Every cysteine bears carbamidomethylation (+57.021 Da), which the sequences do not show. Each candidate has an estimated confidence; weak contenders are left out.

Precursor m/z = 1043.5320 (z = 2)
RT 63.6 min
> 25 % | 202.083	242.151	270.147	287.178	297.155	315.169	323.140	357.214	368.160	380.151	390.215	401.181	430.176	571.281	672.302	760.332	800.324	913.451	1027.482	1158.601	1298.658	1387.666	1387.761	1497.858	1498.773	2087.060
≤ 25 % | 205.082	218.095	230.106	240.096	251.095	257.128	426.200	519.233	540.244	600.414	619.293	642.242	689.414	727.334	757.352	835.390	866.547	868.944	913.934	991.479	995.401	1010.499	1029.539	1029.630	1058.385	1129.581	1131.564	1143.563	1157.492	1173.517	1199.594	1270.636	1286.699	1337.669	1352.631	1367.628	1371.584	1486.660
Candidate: SNIQQQTQEYEHLLNIK - 0.90
Monoisotopic mass: 2085.0491 Da; Explained intensity: 25%; Bond coverage: 7 of 16; Order taken from the database: S1-N2, Q6-T7, E9-H12, L13-N15, I16-K17
Fragment annotation: {"b(2)": 202.083, "b(3)-H2O": 297.155, "b(3)": 315.169, "y(3)-NH3": 357.214, "b(4)-NH3": 426.200, "int. YEH": 430.176, "b(5)": 571.281, "y(5)": 600.414, "b(15)(2+)": 913.934, "y(9)": 1158.601, "y(10)": 1286.699, "b(12)": 1486.660, "y(12)-NH3": 1498.773}

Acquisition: The analysed material came from Oncorhynchus mykiss. Conditions of this sample: material: posterior intestinal mucosa; treatment: Yersinia ruckeri biotype 1 (CSF007-82) bath exposure; time: 3 days post exposure; extract: FASP tryptic digest. Peptides were produced with trypsin as the protease. Run on TripleTOF 5600.